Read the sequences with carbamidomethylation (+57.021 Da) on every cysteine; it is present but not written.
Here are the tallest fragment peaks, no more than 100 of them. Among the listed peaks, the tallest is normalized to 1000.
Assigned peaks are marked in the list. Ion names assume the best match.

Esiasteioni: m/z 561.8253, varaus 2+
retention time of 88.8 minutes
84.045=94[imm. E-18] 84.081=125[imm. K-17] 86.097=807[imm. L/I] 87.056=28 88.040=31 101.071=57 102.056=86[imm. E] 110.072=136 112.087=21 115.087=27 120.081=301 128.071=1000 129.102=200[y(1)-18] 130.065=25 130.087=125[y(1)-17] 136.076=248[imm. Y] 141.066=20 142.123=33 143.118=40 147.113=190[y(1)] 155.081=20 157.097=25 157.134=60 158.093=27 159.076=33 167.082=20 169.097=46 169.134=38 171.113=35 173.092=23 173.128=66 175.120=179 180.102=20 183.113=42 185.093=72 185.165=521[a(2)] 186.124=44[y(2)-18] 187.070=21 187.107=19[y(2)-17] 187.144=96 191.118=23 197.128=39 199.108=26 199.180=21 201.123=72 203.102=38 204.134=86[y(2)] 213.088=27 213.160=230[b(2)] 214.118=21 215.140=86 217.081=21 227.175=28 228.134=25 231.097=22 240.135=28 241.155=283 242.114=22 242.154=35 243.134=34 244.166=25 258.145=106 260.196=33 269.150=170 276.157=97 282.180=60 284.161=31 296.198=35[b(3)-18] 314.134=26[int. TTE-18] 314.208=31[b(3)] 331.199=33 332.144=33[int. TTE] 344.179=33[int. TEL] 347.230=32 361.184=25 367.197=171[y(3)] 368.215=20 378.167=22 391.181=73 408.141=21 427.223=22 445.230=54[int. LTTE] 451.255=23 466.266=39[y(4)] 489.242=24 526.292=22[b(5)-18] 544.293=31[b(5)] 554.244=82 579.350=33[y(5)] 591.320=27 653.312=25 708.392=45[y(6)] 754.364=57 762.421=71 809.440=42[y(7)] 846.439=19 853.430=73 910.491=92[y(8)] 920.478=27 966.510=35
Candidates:
1. VLTTELVYGK (high)
Molecular formula: C52H87N11O16 | Theoretical neutral mass: 1121.6332 Da | Explained intensity: 43% | Bonds covered: 8 of 9 | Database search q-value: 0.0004 | Protein match: Atypical kinase coq-8, mitochondrial (coq-8, Q18486) | Location: 541-550 | Protein's organism: Caenorhabditis elegans | Neutral mass: 1121.636 Da | Order taken from the database: V1-L2

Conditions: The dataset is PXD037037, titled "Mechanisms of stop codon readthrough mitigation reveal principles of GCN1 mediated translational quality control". Species in the dataset: Caenorhabditis elegans and Homo sapiens. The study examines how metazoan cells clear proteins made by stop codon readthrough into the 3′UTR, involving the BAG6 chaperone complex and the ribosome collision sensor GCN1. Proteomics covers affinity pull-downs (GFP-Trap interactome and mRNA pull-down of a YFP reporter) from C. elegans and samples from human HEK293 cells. Digestion of the proteins employed trypsin. MS/MS on Q Exactive HF, fragmentation by HCD.